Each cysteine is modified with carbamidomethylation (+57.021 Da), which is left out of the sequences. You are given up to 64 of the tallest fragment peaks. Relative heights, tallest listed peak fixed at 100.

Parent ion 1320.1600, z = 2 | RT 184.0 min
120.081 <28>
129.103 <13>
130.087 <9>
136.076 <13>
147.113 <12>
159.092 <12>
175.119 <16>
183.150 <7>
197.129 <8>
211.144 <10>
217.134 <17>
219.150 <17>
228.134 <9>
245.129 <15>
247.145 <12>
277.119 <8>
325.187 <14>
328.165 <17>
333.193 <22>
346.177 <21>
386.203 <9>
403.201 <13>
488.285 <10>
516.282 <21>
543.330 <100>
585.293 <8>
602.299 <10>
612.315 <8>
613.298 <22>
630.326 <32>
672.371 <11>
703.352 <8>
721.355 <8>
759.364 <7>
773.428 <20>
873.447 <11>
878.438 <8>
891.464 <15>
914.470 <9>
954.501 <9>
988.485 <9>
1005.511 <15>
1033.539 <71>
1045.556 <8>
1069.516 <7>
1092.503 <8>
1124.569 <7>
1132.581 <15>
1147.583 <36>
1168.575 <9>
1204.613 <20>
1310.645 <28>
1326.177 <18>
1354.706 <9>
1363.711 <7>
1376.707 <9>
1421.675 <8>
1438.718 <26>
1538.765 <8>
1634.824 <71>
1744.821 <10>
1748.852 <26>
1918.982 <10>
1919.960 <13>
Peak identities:
543.330,y4
1634.824,y13
1033.539,y8
1147.583,y9
630.326,internal-PFTGLN
1310.645,y10
120.081,immonium F
1748.852,y14
1438.718,y11
333.193,y2
516.282,internal-PFTGL
346.177,internal-PFT
773.428,y6
328.165,internal-PFT-H2O
219.150,a2
217.134,internal-PF-CO
1132.581,y19++
891.464,b8
245.129,internal-PF
1005.511,b9
325.187,internal-LNP
136.076,immonium Y
403.201,internal-PFTG
129.103,y1-H2O
247.145,b2
159.092,immonium W
147.113,y1
873.447,b8-H2O
672.371,y5
211.144,internal-PL
602.299,b5-H2O
1918.982,y16
988.485,b9-NH3
228.134,internal-LN
130.087,y1-NH3
386.203,internal-TGLN
277.119,internal-FE
197.129,internal-PV
721.355,b6
1421.675,y11-NH3
703.352,b6-H2O
183.150,internal-PL-CO
Interpretation: VFEPFTGLNPVQYNPYTEPLWK
Certainty: 99%
Molecular formula: C128H179N27O34
Intensity explained: 79%
Backbone bonds with an ion: 14 of 21
Protein match: Cytoplasmic dynein 2 heavy chain 1 (DYNC2H1, Q8NCM8)
Residues: 361-382
Taxon: Homo sapiens
Order not shown by the fragments: V1-F2, P4-T6, G7-L8, P10-V11, P15-Y16, P19-L20

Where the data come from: The material is from Homo sapiens. Sample details: run type: fraction series; strain: HEK293; material: cells; dose: 250 µg peptide; fraction: 03. Protein digestion was performed with trypsin. Fragmentation | HCD.